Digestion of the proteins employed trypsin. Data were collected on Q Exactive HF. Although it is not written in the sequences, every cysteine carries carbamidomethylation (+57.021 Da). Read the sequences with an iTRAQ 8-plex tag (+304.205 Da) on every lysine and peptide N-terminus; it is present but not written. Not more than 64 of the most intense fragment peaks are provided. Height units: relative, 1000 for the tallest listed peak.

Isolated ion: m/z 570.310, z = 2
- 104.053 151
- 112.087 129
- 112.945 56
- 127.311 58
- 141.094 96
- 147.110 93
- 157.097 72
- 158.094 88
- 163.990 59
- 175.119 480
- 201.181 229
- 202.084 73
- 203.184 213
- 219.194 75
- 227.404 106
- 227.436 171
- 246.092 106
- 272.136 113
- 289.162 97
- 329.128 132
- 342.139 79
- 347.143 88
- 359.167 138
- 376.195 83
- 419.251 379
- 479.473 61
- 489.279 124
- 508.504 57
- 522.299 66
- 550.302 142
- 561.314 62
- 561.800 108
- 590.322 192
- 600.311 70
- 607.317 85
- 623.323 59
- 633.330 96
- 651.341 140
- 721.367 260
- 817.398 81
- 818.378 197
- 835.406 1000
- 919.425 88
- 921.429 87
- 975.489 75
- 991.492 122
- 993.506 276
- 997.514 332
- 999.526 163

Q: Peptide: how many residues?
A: Residue count: 7.

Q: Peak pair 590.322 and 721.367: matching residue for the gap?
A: The distance between the peaks is 131.045, which fits the residue mass of methionine (M), 131.040.

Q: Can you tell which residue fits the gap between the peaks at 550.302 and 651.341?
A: The peaks are 101.039 apart, matching threonine (T) with residue mass 101.048.

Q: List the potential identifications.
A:
  NMTLSNR [99%]

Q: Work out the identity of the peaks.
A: 175.119 = y1 +R; 289.162 = y2 +N; 376.195 = y3 +S; 489.279 = y4 +L; 590.322 = y5 +T; 721.367 = y6 +M; 550.302 = b2 +NM; 651.341 = b3 +T; 158.094 = y1-NH3; 272.136 = y2-NH3; 359.167 = y3-NH3; 633.330 = b3-H2O; 522.299 = a2; 561.800 = precursor-NH3++; 104.053 = immonium M; 112.087 = immonium R-NH3

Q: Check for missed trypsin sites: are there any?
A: Zero missed sites.